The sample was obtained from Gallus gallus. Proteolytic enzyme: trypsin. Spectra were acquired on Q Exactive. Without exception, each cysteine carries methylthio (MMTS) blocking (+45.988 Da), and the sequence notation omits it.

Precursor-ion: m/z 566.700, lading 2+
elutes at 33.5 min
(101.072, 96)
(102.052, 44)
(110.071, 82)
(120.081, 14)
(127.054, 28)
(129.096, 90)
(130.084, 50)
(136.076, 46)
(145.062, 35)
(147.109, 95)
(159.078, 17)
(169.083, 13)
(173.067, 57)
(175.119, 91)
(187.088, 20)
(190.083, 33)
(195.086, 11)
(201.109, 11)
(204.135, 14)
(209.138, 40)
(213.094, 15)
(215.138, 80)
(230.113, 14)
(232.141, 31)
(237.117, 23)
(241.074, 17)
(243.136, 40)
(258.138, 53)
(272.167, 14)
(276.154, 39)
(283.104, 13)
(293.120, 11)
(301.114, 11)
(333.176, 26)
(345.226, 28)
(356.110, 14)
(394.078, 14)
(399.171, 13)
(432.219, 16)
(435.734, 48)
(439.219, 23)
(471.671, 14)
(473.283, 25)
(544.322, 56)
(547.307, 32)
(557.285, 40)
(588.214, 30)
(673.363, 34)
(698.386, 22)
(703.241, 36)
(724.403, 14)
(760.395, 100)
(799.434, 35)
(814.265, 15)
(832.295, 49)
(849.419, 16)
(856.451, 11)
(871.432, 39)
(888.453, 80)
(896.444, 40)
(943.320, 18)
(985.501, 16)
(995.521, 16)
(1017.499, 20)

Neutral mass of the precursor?
It comes to 1131.385 Da, via (m/z − 1.00728) × 2.

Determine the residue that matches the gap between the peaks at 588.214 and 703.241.
Observed difference: 115.027. Matching residue: aspartate (D). Residue mass: 115.027.

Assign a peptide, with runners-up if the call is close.
DGQEDCYEK
Est. probability: 99%

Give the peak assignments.
imm(Q) at 101.07 | y1-17 at 130.08 | imm(Y) at 136.08 | a2 at 145.06 | y2 at 276.15 | b3-18 at 283.10 | b3 at 301.11 | y3 at 439.22 | y7-18^2+ at 471.67 | y4 at 588.21 | y5 at 703.24 | y6-18 at 814.27 | y7-17 at 943.32
Another precursor seems to contribute: LEQSEAQLGR, 2+, precursor 565.79. Ions: y1 at 175.12 | y2 at 232.14 | b2 at 243.14 | y3 at 345.23 | y4 at 473.28 | y5 at 544.32 | y6 at 673.36 | y7 at 760.40 | y8 at 888.45 | y9 at 1017.50